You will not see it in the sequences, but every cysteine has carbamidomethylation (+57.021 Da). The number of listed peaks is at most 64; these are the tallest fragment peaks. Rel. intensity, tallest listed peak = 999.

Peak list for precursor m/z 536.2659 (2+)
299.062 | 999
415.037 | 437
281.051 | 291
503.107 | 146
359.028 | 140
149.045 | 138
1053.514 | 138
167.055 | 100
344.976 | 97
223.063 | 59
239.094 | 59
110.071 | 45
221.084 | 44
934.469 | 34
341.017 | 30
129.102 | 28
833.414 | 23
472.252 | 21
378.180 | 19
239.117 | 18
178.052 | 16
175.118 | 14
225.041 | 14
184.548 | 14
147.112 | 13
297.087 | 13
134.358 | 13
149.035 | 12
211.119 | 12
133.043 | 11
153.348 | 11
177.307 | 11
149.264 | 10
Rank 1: HTVENICAK (prob. 0.90)
Modifications: only the fixed ones
Elemental formula: C44H74N14O15S
Share of listed intensity explained: 7%
Backbone bonds with an ion: 4 of 8
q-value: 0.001
Species: Drosophila melanogaster
Order not shown by the fragments: V3-I6, C7-A8
Annotation:
299.062 | 999 "unassigned"
415.037 | 437 "unassigned"
281.051 | 291 "unassigned"
503.107 | 146 "unassigned"
359.028 | 140 "unassigned"
149.045 | 138 "unassigned"
1053.514 | 138 "unassigned"
167.055 | 100 "unassigned"
344.976 | 97 "unassigned"
223.063 | 59 "unassigned"
239.094 | 59 "unassigned"
110.071 | 45 "imm(H)"
221.084 | 44 "unassigned"
934.469 | 34 "y_8"
341.017 | 30 "unassigned"
129.102 | 28 "y_1-H2O"
833.414 | 23 "y_7"
472.252 | 21 "unassigned"
378.180 | 19 "y_3"
239.117 | 18 "b_2"
178.052 | 16 "unassigned"
175.118 | 14 "unassigned"
225.041 | 14 "unassigned"
184.548 | 14 "unassigned"
147.112 | 13 "y_1"
297.087 | 13 "unassigned"
134.358 | 13 "unassigned"
149.035 | 12 "unassigned"
211.119 | 12 "a_2"
133.043 | 11 "imm(C(cam))"
153.348 | 11 "unassigned"
177.307 | 11 "unassigned"
149.264 | 10 "unassigned"

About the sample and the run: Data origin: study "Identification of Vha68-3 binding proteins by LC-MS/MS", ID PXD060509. This one is from Drosophila melanogaster. Conditions of this sample: strain: S2 cell line; material: cells; extract: anti-HA immunoprecipitate, in-gel digest. The proteins were cleaved with trypsin. Note that the instrument was Orbitrap Fusion Lumos. These are deconvoluted peaks, so an ion of higher charge, the precursor included, can appear at its 1+ m/z.